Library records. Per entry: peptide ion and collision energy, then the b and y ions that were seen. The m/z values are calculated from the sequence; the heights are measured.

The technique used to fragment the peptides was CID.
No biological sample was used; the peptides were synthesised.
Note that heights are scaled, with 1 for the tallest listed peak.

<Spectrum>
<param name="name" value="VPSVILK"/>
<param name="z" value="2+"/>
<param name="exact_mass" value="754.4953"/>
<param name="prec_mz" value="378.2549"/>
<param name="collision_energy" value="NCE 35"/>
<masses>147.1128 197.1284 260.1969 328.7207 472.3493 496.3130 559.3813 609.3970 656.4341</masses>
<heights>0.020 0.110 0.010 1.000 0.020 0.010 0.350 0.020 0.530</heights>
<assignment>"y1" "b2" "y2" "y6^2+" "y4" "b5" "y5" "b6" "y6"</assignment>
</Spectrum>

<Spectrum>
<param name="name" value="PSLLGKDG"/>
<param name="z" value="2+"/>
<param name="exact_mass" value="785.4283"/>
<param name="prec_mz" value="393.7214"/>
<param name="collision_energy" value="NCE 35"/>
<masses>185.0921 191.0663 298.1761 301.6790 319.1612 345.1951 356.2054 376.1827 411.2602 468.2816 489.2667 596.3766 602.3508 689.3828</masses>
<heights>0.410 0.140 0.440 0.140 0.060 0.030 0.640 0.970 0.250 0.050 0.810 0.190 1.000 0.670</heights>
<assignment>"b2" "y2" "b3" "y6^2+" "y3" "y7^2+" "b7^2+" "y4" "b4" "b5" "y5" "b6" "y6" "y7"</assignment>
</Spectrum>

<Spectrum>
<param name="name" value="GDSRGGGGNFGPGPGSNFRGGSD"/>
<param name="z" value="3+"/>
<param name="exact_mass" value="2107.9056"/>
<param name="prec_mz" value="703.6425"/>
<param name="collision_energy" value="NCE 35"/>
<masses>335.1198 416.1888 420.1858 453.1967 473.2103 481.7074 491.2209 497.2229 525.7336 530.2318 558.7445 574.2599 587.2532 602.7707 607.2709 635.7816 638.2892 644.2747 676.3049 679.2976 733.3264 736.3191 752.3322 758.3176 761.8371 790.3478 809.8533 818.8586 839.3642 847.3693 887.9039 896.3857 905.3860 916.4146 925.4199 944.9253 962.4075 968.9359 988.4413 993.4385 1050.4600 1116.4817 1147.5127 1204.5342</masses>
<heights>0.020 0.030 0.010 0.080 0.210 0.120 0.090 0.610 0.030 0.060 0.240 1.000 0.040 0.380 0.030 0.080 0.170 0.040 0.400 0.090 0.050 0.110 0.150 0.160 0.030 0.050 0.090 0.020 0.130 0.040 0.300 0.060 0.280 0.040 0.020 0.060 0.690 0.010 0.030 0.460 0.100 0.190 0.220 0.080</heights>
<assignment>"y4" "b4" "y8^2+" "b10^2+" "b5" "b11^2+" "y5" "y10^2+" "y11^2+" "b6" "b13^2+" "y12^2+" "b7" "y13^2+" "b14^2+" "b15^2+" "y6" "b8" "y14^2+" "b16^2+" "y15^2+" "b17^2+" "y7" "b9" "y16^2+" "y17^2+" "b18^2+" "y18^2+" "y8" "y19^2+" "b19^2+" "y9" "b10" "b20^2+" "y20^2+" "b21^2+" "b11" "y21^2+" "b22^2+" "y10" "y11" "b13" "y12" "y13"</assignment>
</Spectrum>

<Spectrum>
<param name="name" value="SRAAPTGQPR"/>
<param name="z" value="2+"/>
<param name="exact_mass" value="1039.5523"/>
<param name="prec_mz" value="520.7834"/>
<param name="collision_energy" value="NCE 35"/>
<masses>175.1190 242.1373 244.1404 272.1717 279.6534 315.1775 321.1719 328.1797 385.2012 386.2146 399.2169 400.2303 433.7276 457.2518 477.2674 483.2674 558.2994 584.3151 641.3365 655.3522 726.3893 769.3951 797.4265 866.4479</masses>
<heights>0.140 0.030 0.240 0.140 0.010 0.080 0.030 0.120 0.030 0.200 0.140 0.090 0.080 0.220 0.170 0.090 0.070 0.110 0.150 1.000 0.320 0.800 0.950 0.160</heights>
<assignment>"y1" "b5^2+" "b2" "y2" "y5^2+" "b3" "b7^2+" "y6^2+" "b8^2+" "b4" "y8^2+" "y3" "b9^2+" "y4" "y9^2+" "b5" "y5" "b6" "b7" "y6" "y7" "b8" "y8" "b9"</assignment>
</Spectrum>

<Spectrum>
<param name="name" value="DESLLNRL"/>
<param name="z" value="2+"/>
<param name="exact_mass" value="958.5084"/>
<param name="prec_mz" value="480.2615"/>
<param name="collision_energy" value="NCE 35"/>
<masses>245.0768 288.2030 314.7107 332.1089 358.2267 402.2459 414.7141 422.7480 445.1929 515.3300 558.2770 628.4141 672.3199 715.4461 828.4210</masses>
<heights>0.470 0.080 0.020 0.200 0.080 0.610 0.350 0.030 0.240 1.000 0.270 0.260 0.030 0.830 0.170</heights>
<assignment>"b2" "y2" "y5^2+" "b3" "y6^2+" "y3" "b7^2+" "y7^2+" "b4" "y4" "b5" "y5" "b6" "y6" "b7"</assignment>
</Spectrum>

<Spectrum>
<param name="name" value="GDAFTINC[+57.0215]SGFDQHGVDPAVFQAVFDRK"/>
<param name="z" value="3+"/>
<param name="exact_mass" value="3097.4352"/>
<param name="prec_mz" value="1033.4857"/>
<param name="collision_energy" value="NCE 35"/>
<masses>303.2139 391.1612 418.2408 432.2403 492.2089 505.7745 555.3087 565.3093 590.8273 605.2930 639.3537 664.3777 696.8671 719.3359 735.4148 746.4014 774.9121 775.8201 804.3308 843.4415 853.8650 863.4734 879.3665 907.4708 911.3785 959.9048 964.9843 966.3986 995.4234 1010.5418 1038.5186 1044.9576 1067.0293 1109.6102 1110.5453 1118.4918 1170.4884 1180.6473 1182.5211 1190.5605 1218.0397 1247.5820 1267.5739 1277.7001 1285.5154 1304.1240 1341.1082 1354.6479 1392.7271 1398.6216 1413.5740 1428.1821 1463.7007 1476.6721 1491.7954 1548.8169 1550.6328 1607.6543 1706.7228 1813.9344 1821.7496</masses>
<heights>0.060 0.020 0.020 0.010 0.030 0.050 0.050 0.090 0.030 0.050 1.000 0.100 0.200 0.040 0.180 0.050 0.140 0.040 0.040 0.120 0.070 0.100 0.070 0.190 0.090 0.070 0.100 0.070 0.090 0.300 0.010 0.030 0.250 0.120 0.180 0.070 0.040 0.070 0.120 0.140 0.130 0.930 0.080 0.470 0.110 0.440 0.020 0.410 0.030 0.080 0.030 0.090 0.080 0.040 0.010 0.020 0.030 0.020 0.040 0.020 0.240</heights>
<assignment>"y2" "b4" "y3" "y7^2+" "b5" "y8^2+" "y9^2+" "y4" "y10^2+" "b6" "y11^2+" "y5" "y12^2+" "b7" "y6" "y13^2+" "y14^2+" "b14^2+" "b15^2+" "y15^2+" "b16^2+" "y7" "b8" "y16^2+" "b17^2+" "b18^2+" "y17^2+" "b9" "b19^2+" "y8" "y18^2+" "b20^2+" "y19^2+" "y9" "y20^2+" "b21^2+" "b11" "y10" "b22^2+" "y21^2+" "b23^2+" "y22^2+" "b24^2+" "y11" "b12" "y23^2+" "b25^2+" "y24^2+" "y12" "b26^2+" "b13" "y25^2+" "y26^2+" "b27^2+" "y13" "y14" "b14" "b15" "b16" "y16" "b17"</assignment>
</Spectrum>